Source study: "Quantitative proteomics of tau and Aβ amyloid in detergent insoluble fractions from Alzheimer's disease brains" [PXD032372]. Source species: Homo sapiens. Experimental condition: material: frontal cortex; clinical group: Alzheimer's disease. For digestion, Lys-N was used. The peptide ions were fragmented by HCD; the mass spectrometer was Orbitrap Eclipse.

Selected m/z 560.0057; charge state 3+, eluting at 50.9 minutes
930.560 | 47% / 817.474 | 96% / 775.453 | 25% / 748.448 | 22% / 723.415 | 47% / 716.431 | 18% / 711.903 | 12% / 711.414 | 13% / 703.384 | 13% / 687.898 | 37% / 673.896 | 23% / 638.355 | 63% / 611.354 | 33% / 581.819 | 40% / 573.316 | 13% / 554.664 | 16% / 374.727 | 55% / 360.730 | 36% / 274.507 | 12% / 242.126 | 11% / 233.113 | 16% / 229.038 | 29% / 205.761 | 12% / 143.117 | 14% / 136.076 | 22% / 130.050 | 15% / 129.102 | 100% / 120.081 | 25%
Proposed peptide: KKSIPH[+57.0215]ITSDRLLI
Reliability: 40%
Competing matches: nothing close
Precursor neutral mass: 1676.995 Da
Peak identities: 129.10 -> b2^2+ | 374.73 -> b6^2+ | 611.35 -> y10^2+ | 711.41 -> y12^2+ | 716.43 -> y6 | 748.45 -> b6 | 775.45 -> y13^2+ | 817.47 -> y7 | 930.56 -> y8